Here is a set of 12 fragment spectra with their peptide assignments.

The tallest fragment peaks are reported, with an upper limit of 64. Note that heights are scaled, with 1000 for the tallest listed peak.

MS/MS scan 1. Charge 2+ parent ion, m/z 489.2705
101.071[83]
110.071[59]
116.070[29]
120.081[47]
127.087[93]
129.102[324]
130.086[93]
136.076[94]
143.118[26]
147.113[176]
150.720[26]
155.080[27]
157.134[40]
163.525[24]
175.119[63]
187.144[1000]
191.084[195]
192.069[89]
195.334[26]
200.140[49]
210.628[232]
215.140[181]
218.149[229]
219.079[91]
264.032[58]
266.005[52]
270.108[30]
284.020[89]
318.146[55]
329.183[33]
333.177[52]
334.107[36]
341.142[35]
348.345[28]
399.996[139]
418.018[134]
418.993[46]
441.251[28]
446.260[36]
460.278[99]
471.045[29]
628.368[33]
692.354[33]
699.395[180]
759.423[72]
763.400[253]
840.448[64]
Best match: TLAVM(ox)IGEK
ID confidence: 99%
Close rivals: n/a
Formula: C42H76N10O14S | Backbone bonds with an ion: 4 of 8 | Protein's organism: Bacillus subtilis | Observed mass: 976.526 Da
What each peak is: {"129.102": "y1-H2O", "130.086": "y1-NH3", "147.113": "y1", "187.144": "a2", "215.140": "b2", "318.146": "internal AVM(ox)", "333.177": "y3", "446.260": "y4", "628.368": "y6-CH4SO", "763.400": "y7"}

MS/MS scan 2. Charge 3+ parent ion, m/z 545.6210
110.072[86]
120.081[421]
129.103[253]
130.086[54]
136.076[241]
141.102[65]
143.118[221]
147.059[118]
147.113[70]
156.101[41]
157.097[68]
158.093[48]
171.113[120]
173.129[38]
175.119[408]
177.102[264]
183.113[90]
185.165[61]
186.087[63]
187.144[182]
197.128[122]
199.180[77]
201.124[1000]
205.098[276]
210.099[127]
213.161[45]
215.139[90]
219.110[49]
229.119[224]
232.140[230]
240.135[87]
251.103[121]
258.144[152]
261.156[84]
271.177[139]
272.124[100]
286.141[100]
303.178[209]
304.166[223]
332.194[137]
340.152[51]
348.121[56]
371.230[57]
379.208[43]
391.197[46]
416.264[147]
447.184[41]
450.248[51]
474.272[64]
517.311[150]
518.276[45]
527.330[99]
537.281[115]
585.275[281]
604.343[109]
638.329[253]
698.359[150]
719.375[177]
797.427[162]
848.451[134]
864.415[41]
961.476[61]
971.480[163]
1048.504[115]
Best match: GFVLGISGGQDSTLAGR
ID confidence: 99%
Close rivals: n/a
Formula: C70H115N21O24 | Backbone bonds with an ion: 12 of 16 | Protein's organism: Bacillus subtilis | Observed mass: 1633.841 Da
What each peak is: {"120.081": "immonium F", "158.093": "y1-NH3", "175.119": "y1", "177.102": "a2", "205.098": "b2", "232.140": "y2", "240.135": "internal GIS-H2O", "258.144": "internal GIS", "303.178": "y3", "304.166": "b3", "371.230": "internal LGIS", "416.264": "y4", "474.272": "b5", "517.311": "y5", "604.343": "y6", "719.375": "y7", "961.476": "y10", "1048.504": "y11"}

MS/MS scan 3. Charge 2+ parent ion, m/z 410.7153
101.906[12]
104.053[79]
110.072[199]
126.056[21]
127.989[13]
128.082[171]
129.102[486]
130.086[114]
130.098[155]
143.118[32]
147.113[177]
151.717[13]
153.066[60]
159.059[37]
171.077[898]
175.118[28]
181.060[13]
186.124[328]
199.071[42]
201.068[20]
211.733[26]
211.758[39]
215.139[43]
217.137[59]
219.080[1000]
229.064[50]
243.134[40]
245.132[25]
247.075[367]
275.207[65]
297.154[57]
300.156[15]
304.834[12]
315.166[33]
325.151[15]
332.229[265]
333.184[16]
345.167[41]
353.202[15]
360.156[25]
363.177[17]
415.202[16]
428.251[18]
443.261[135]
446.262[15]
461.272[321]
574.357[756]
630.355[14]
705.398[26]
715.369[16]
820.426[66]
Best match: DMLEGKK
ID confidence: 99%
Close rivals: n/a
Formula: C34H61N9O12S | Backbone bonds with an ion: 6 of 6 | Protein's organism: Bacillus subtilis | Observed mass: 819.416 Da
What each peak is: {"104.053": "immonium M", "129.102": "y1-H2O", "130.086": "y1-NH3", "147.113": "y1", "186.124": "internal GK", "215.139": "internal LE-CO", "217.137": "internal ML-CO", "219.080": "a2", "229.064": "b2-H2O", "243.134": "internal LE", "245.132": "internal ML", "247.075": "b2", "275.207": "y2", "297.154": "internal EGK-H2O", "300.156": "internal LEG", "315.166": "internal EGK", "332.229": "y3", "353.202": "y6++", "360.156": "b3", "428.251": "internal LEGK", "443.261": "y4-H2O", "461.272": "y4", "574.357": "y5", "705.398": "y6", "820.426": "parent"}

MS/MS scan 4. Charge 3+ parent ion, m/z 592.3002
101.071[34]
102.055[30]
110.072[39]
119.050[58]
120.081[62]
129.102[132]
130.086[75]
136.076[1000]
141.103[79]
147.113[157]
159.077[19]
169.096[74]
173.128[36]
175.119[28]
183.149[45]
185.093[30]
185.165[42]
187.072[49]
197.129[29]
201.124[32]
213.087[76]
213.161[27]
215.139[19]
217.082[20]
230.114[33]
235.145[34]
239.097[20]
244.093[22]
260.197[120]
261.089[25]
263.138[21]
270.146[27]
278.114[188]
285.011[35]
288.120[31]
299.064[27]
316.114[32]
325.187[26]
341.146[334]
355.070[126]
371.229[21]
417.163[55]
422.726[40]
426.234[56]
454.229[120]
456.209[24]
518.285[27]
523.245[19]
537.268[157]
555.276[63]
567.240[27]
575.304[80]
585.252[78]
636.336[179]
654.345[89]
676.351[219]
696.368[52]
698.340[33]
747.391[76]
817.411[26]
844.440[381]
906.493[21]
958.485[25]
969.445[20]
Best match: PDQLTVYNPATGEEIK
ID confidence: 99%
Close rivals: n/a
Formula: C78H123N19O28 | Backbone bonds with an ion: 13 of 15 | Protein's organism: Bacillus subtilis | Observed mass: 1773.879 Da
What each peak is: {"101.071": "immonium Q", "102.055": "immonium E", "129.102": "y1-H2O", "130.086": "y1-NH3", "136.076": "immonium Y", "141.103": "internal PA-CO", "147.113": "y1", "159.077": "internal TG", "169.096": "internal PA", "173.128": "internal TV-CO", "185.093": "a2", "187.072": "internal GE", "197.129": "internal LT-H2O", "201.124": "internal TV", "213.087": "b2", "215.139": "internal LT", "230.114": "internal ATG", "235.145": "internal VY-CO", "244.093": "internal DQ", "260.197": "y2", "263.138": "internal VY", "270.146": "internal PAT", "278.114": "internal YN", "288.120": "internal TGE", "316.114": "internal GEE", "341.146": "b3", "371.229": "y3-H2O", "417.163": "internal TGEE", "422.726": "y8++", "426.234": "a4", "454.229": "b4", "456.209": "internal PATGE", "518.285": "y4", "537.268": "b5-H2O", "555.276": "b5", "575.304": "y5", "585.252": "internal PATGEE", "636.336": "b6-H2O", "654.345": "b6", "676.351": "y6", "747.391": "y7", "817.411": "b7", "844.440": "y8", "958.485": "y9"}

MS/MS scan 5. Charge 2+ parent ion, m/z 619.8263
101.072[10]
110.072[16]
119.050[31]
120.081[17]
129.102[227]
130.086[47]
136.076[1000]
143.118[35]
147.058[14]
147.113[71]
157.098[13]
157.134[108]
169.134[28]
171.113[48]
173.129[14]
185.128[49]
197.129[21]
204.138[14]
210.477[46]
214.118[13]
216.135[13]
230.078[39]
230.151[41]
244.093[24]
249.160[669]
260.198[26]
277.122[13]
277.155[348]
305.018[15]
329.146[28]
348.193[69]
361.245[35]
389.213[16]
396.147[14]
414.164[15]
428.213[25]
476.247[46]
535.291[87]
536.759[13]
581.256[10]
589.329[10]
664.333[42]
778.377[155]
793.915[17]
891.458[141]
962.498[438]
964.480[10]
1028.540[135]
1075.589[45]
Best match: YLALNEC[+71.0371]TIK
ID confidence: 90%
Close rivals: n/a
Protein's organism: Bacillus subtilis | Observed mass: 1237.638 Da
What each peak is: {"129.102": "y1-H2O", "130.086": "y1-NH3", "136.076": "immonium Y", "147.113": "y1", "157.134": "internal LA-CO", "185.128": "internal LA", "244.093": "internal NE", "249.160": "a2", "260.198": "y2", "277.155": "b2", "348.193": "b3", "361.245": "y3", "428.213": "internal ALNE", "535.291": "y4", "664.333": "y5", "778.377": "y6", "891.458": "y7", "962.498": "y8", "1075.589": "y9"}

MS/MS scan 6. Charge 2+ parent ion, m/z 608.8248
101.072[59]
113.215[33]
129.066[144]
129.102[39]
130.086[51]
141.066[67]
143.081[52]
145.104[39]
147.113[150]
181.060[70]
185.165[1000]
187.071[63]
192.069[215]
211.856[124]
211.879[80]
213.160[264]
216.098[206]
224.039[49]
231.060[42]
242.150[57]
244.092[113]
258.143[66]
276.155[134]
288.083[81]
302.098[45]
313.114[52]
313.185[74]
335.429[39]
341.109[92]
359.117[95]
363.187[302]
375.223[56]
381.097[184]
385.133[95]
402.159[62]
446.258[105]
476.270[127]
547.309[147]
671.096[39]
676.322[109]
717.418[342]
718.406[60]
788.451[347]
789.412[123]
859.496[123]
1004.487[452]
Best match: IVSQIDDAVEK
ID confidence: 99%
Close rivals: n/a
Formula: C52H89N13O20 | Backbone bonds with an ion: 5 of 10 | Protein's organism: Bacillus subtilis | Observed mass: 1215.635 Da
What each peak is: {"101.072": "immonium Q", "129.102": "y1-H2O", "130.086": "y1-NH3", "147.113": "y1", "185.165": "a2", "187.071": "internal DA", "213.160": "b2", "216.098": "internal SQ", "231.060": "internal DD", "242.150": "internal QI", "258.143": "y2-H2O", "276.155": "y2", "302.098": "internal DDA", "375.223": "y3", "446.258": "y4", "1004.487": "y9"}

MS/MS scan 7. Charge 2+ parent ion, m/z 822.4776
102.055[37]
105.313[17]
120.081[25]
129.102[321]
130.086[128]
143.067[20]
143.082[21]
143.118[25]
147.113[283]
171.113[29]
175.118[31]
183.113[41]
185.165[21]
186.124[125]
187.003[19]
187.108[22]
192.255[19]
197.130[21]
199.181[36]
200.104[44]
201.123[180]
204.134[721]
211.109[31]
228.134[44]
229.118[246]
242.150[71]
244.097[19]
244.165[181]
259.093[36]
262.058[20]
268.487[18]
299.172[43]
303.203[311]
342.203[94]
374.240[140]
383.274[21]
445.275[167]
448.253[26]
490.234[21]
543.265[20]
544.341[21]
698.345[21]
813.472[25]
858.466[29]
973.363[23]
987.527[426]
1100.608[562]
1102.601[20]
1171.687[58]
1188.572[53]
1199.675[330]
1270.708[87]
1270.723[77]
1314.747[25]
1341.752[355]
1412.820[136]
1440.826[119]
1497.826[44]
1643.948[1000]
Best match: RLIAFQEEIVAAVGK
ID confidence: 99%
Close rivals: n/a
Formula: C75H126N20O21 | Backbone bonds with an ion: 8 of 14 | Protein's organism: Bacillus subtilis | Observed mass: 1642.941 Da
What each peak is: {"102.055": "immonium E", "120.081": "immonium F", "129.102": "y1-H2O", "130.086": "y1-NH3", "143.082": "internal AA", "143.118": "internal VA-CO", "147.113": "y1", "171.113": "internal VA", "186.124": "y2-H2O", "187.108": "y2-NH3", "204.134": "y2", "228.134": "internal AVG", "242.150": "internal VAA", "259.093": "internal EE", "299.172": "internal AAVG", "303.203": "y3", "342.203": "internal EIV", "374.240": "y4", "383.274": "b3", "445.275": "y5", "544.341": "y6", "813.472": "parent-H2O++", "987.527": "b8", "1100.608": "b9", "1171.687": "a10", "1199.675": "b10", "1270.708": "b11", "1341.752": "b12", "1412.820": "a13", "1440.826": "b13", "1497.826": "b14", "1643.948": "parent"}

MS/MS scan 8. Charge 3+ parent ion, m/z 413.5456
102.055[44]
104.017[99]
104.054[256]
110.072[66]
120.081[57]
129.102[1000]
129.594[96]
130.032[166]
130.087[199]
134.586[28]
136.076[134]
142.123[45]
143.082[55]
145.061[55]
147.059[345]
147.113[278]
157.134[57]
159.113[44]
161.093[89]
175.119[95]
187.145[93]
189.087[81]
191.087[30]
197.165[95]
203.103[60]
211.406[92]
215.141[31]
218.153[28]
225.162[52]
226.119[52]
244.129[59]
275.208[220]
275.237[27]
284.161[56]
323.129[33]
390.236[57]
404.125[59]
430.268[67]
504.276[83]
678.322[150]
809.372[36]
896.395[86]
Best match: KLTSMC[+71.0371]NDKK
ID confidence: 90%
Close rivals: n/a
Protein's organism: Bacillus subtilis | Observed mass: 1237.615 Da
What each peak is: {"104.054": "immonium M", "129.102": "y1-H2O", "129.594": "y2-NH3++", "130.087": "y1-NH3", "147.113": "y1", "225.162": "b2-NH3", "244.129": "y4-NH3++", "275.208": "y2", "390.236": "y3", "404.125": "internal C[+71.0371]ND", "430.268": "b4", "504.276": "y4", "678.322": "y5", "809.372": "y6", "896.395": "y7"}

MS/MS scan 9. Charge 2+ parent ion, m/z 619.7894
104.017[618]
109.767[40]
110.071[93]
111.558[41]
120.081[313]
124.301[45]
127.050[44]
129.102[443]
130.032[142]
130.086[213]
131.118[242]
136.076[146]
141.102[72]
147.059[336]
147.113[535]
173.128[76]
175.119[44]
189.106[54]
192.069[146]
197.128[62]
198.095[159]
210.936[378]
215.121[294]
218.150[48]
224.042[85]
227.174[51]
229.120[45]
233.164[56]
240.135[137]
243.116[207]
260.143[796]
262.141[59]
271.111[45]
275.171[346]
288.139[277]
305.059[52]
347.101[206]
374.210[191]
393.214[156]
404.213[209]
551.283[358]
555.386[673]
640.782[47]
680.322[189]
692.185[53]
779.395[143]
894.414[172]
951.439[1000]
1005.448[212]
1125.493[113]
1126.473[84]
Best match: LC[+71.0371]GDVEFEGAK
ID confidence: 90%
Close rivals: n/a
Protein's organism: Bacillus subtilis | Observed mass: 1237.564 Da
What each peak is: {"120.081": "immonium F", "129.102": "y1-H2O", "130.086": "y1-NH3", "147.113": "y1", "218.150": "y2", "229.120": "internal VE", "260.143": "a2", "275.171": "y3", "288.139": "b2", "347.101": "internal C[+71.0371]GD", "404.213": "y4", "551.283": "y5", "680.322": "y6", "779.395": "y7", "894.414": "y8", "951.439": "y9", "1125.493": "y10"}

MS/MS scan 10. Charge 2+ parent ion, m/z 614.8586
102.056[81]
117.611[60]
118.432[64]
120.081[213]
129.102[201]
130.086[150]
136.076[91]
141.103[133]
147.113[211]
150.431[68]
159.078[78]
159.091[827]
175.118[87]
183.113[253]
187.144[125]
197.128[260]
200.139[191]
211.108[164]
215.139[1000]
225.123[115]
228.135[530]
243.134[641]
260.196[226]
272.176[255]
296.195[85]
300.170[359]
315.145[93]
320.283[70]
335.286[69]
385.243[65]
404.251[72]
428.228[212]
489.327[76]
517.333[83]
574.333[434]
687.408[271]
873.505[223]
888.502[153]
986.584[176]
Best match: ELLWIWQLK
ID confidence: 99%
Close rivals: n/a
Formula: C62H93N13O13 | Backbone bonds with an ion: 6 of 8 | Observed mass: 1227.703 Da
What each peak is: {"102.056": "a1", "129.102": "y1-H2O", "130.086": "y1-NH3", "147.113": "y1", "159.091": "immonium W", "215.139": "a2", "225.123": "b2-H2O", "243.134": "b2", "260.196": "y2", "272.176": "internal LW-CO", "300.170": "internal LW", "315.145": "internal WQ", "428.228": "internal IWQ", "574.333": "y4", "687.408": "y5", "873.505": "y6", "986.584": "y7"}

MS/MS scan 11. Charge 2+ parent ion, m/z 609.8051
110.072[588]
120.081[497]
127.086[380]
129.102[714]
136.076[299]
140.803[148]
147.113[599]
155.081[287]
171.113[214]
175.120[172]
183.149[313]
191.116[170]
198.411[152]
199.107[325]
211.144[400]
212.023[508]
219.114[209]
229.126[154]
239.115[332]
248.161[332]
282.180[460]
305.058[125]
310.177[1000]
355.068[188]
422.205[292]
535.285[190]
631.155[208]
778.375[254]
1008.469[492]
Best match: LPTENELC[+71.0371]TK
ID confidence: 90%
Close rivals: n/a
Protein's organism: Bacillus subtilis | Observed mass: 1217.596 Da
What each peak is: {"129.102": "y1-H2O", "147.113": "y1", "183.149": "a2", "211.144": "b2", "248.161": "y2", "422.205": "y3", "778.375": "y6", "1008.469": "y8"}

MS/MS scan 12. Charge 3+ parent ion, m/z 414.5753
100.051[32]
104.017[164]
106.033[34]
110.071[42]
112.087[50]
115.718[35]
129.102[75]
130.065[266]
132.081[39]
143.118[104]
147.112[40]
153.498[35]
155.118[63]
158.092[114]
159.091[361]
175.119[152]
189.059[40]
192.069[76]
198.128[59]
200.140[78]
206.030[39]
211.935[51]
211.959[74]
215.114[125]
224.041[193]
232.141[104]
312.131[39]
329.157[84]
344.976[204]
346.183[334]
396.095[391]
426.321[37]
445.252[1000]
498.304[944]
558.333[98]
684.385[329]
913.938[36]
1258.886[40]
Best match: RIIDWIVNGR
ID confidence: 99%
Close rivals: n/a
Formula: C56H92N18O14 | Backbone bonds with an ion: 6 of 9 | Protein's organism: Bacillus subtilis | Observed mass: 1240.704 Da
What each peak is: {"112.087": "immonium R-NH3", "158.092": "y1-NH3", "159.091": "immonium W", "175.119": "y1", "215.114": "y2-NH3", "232.141": "y2", "329.157": "y3-NH3", "346.183": "y3", "445.252": "y4", "498.304": "b4", "558.333": "y5", "684.385": "b5"}

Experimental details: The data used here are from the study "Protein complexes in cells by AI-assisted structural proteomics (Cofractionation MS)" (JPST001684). Biological source: Bacillus subtilis subsp. subtilis str. 168. Proteolytic enzyme: trypsin. Mass spectrometer used: Q Exactive.